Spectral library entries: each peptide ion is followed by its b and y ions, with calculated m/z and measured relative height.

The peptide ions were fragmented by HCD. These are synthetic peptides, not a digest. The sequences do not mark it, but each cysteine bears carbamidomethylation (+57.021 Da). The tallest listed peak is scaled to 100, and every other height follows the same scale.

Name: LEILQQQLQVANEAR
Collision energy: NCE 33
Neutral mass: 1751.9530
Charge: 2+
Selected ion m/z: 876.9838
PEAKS
175.119  15% = y1;
243.134  100% = b2;
246.156  19% = y2;
356.218  42% = b3;
375.199  4% = y3;
469.302  6% = b4;
489.242  15% = y4;
560.279  37% = y5;
597.361  4% = b5;
659.347  30% = y6;
725.419  4% = b6;
787.406  45% = y7;
853.478  3% = b7;
900.490  47% = y8;
966.562  2% = b8;
1028.548  46% = y9;
1156.607  64% = y10;
1284.666  48% = y11;
1397.750  24% = y12;
1510.834  5% = y13

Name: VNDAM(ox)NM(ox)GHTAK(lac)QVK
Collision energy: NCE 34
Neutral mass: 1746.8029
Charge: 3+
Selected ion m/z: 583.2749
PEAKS
147.113  64% = y1;
214.119  100% = b2;
246.181  61% = y2;
601.303  54% = y10++;
645.393  74% = y5;
674.821  79% = y11++;
710.340  59% = y12++;
746.441  94% = y6;
767.853  64% = y13++;
824.875  52% = y14++;
940.521  64% = y8;
1201.599  50% = y10

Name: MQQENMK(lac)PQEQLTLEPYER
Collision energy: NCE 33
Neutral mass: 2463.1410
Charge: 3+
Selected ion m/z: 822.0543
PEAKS
175.119  48% = y1;
564.278  61% = y4;
693.320  42% = y5;
751.878  22% = y12++;
806.404  100% = y6;
907.452  68% = y7;
917.456  34% = y14++;
1020.536  25% = y8;
1103.028  23% = y17++;
1148.595  20% = y9;
1277.637  13% = y10;
1502.749  38% = y12

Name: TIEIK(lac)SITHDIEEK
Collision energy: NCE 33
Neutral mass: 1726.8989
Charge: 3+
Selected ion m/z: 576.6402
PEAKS
147.113  18% = y1;
215.139  100% = b2;
276.155  28% = y2;
344.182  12% = b3;
385.688  4% = y6++;
405.198  7% = y3;
436.211  6% = y7++;
492.753  4% = y8++;
518.282  18% = y4;
536.269  13% = y9++;
633.309  21% = y5;
636.328  50% = y10++;
692.870  20% = y11++;
744.414  2% = b6;
757.391  35% = y12++;
770.368  25% = y6;
813.933  3% = y13++;
871.416  52% = y7;
984.500  24% = y8;
1071.532  75% = y9;
1210.631  2% = b10;
1271.648  27% = y10;
1384.732  2% = y11

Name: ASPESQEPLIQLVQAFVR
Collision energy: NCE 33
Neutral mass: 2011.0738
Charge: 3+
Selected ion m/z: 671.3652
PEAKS
159.076  6% = b2;
175.119  20% = y1;
211.132  1% = y3++;
256.129  1% = b3;
274.187  7% = y2;
360.214  3% = y6++;
385.172  4% = b4;
421.256  18% = y3;
472.204  2% = b5;
492.293  39% = y4;
600.262  6% = b6;
620.352  94% = y5;
642.395  3% = y11++;
719.420  100% = y6;
729.305  22% = b7;
826.358  4% = b8;
832.504  83% = y7;
939.442  25% = b9;
960.562  82% = y8;
1052.526  11% = b10;
1073.647  21% = y9;
1180.584  6% = b11;
1186.731  3% = y10;
1283.783  12% = y11;
1293.668  3% = b12;
1412.826  1% = y12

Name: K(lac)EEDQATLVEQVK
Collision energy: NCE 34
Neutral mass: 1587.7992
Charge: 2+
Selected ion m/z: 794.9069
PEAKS
147.113  100% = y1;
246.181  54% = y2;
330.166  92% = b2;
374.240  33% = y3;
459.209  45% = b3;
503.282  48% = y4;
574.235  29% = b4;
602.351  46% = y5;
715.435  33% = y6;
816.483  64% = y7;
887.520  47% = y8;
1015.578  26% = y9;
1130.605  38% = y10;
1259.648  91% = y11

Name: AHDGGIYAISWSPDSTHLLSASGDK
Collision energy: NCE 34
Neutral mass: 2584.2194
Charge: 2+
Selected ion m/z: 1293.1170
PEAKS
147.113  15% = y1;
209.103  74% = b2;
324.130  47% = b3;
406.193  23% = y4;
438.173  67% = b5;
551.257  91% = b6;
564.262  52% = y6;
677.346  42% = y7;
714.321  79% = b7;
785.358  100% = b8;
790.430  31% = y8;
898.442  58% = b9;
1115.569  24% = y11;
1327.649  51% = y13;
1687.792  32% = y16

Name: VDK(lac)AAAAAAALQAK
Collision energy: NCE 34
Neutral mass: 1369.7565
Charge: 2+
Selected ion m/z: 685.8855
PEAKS
147.113  15% = y1;
215.103  9% = b2;
218.150  18% = y2;
346.208  31% = y3;
372.224  1% = y8++;
415.219  90% = b3;
459.293  29% = y4;
486.256  18% = b4;
530.330  24% = y5;
557.293  10% = b5;
578.838  2% = y12++;
601.367  29% = y6;
628.330  6% = b6;
672.404  44% = y7;
699.367  5% = b7;
743.441  60% = y8;
770.404  3% = b8;
814.478  75% = y9;
841.441  1% = b9;
885.515  100% = y10;
956.552  65% = y11;
1156.668  7% = y12;
1271.695  3% = y13

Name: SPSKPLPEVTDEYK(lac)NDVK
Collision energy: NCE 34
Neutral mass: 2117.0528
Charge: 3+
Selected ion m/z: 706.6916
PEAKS
147.113  67% = y1;
185.092  35% = b2;
246.181  49% = y2;
272.124  8% = b3;
338.187  10% = y5++;
361.208  14% = y3;
400.219  18% = b4;
418.729  24% = b8++;
468.263  14% = b9++;
475.251  44% = y4;
541.754  12% = y8++;
610.356  44% = b6;
675.367  64% = y5;
836.451  100% = b8;
838.430  82% = y6;
935.520  27% = b9;
967.473  45% = y7;
967.491  45% = y16++;
1036.567  8% = b10;
1082.500  72% = y8;
1151.594  8% = b11;
1183.548  69% = y9;
1282.616  17% = y10

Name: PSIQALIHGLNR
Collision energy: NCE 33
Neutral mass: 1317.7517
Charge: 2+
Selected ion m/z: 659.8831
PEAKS
175.119  18% = y1;
185.092  50% = b2;
289.162  6% = y2;
298.176  20% = b3;
355.209  2% = y6++;
402.246  4% = y3;
411.751  1% = y7++;
426.235  25% = b4;
447.269  5% = y8++;
459.264  41% = b9++;
459.267  41% = y4;
497.272  26% = b5;
511.299  10% = y9++;
567.841  17% = y10++;
596.326  81% = y5;
610.356  18% = b6;
611.357  16% = y11++;
709.410  71% = y6;
723.440  6% = b7;
822.494  69% = y7;
860.499  6% = b8;
893.532  100% = y8;
917.520  2% = b9;
1021.590  78% = y9;
1134.674  19% = y10;
1144.647  2% = b11;
1221.706  21% = y11

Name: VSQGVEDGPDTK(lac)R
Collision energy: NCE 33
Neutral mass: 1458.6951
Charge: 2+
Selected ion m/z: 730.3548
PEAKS
175.119  13% = y1;
187.108  7% = b2;
315.166  2% = b3;
372.188  24% = b4;
373.196  4% = y6++;
375.235  6% = y2;
471.256  4% = b5;
476.283  25% = y3;
495.230  2% = y8++;
591.310  3% = y4;
600.299  2% = b6;
637.305  2% = y11++;
680.821  2% = y12++;
688.362  24% = y5;
745.384  100% = y6;
860.411  50% = y7;
989.453  87% = y8;
1088.522  20% = y9;
1145.543  67% = y10;
1273.602  4% = y11;
1360.634  4% = y12

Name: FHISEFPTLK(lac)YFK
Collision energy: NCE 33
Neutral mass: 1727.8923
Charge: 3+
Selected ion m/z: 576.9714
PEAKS
147.113  31% = y1;
285.135  100% = b2;
294.181  35% = y2;
398.219  51% = b3;
457.245  40% = y3;
484.776  37% = y7++;
485.251  11% = b4;
614.293  41% = b5;
657.361  50% = y4;
761.362  48% = b6;
770.445  41% = y5;
871.492  56% = y6;
968.545  36% = y7

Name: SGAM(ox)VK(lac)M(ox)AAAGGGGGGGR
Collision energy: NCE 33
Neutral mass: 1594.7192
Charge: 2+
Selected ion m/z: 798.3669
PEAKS
145.061  5% = b2;
175.119  5% = y1;
216.098  43% = b3;
232.140  3% = y2;
289.162  4% = y3;
346.183  6% = y4;
363.133  71% = b4;
403.205  7% = y5;
460.226  13% = y6;
462.202  24% = b5;
476.217  1% = b9++;
517.248  21% = y7;
567.770  8% = y13++;
574.269  80% = y8;
617.304  3% = y14++;
645.306  82% = y9;
662.318  12% = b6;
690.822  1% = y15++;
716.343  74% = y10;
726.340  1% = y16++;
787.381  100% = y11;
809.353  4% = b7;
880.390  5% = b8;
934.416  71% = y12;
951.427  4% = b9;
1022.465  1% = b10;
1134.532  59% = y13;
1233.600  24% = y14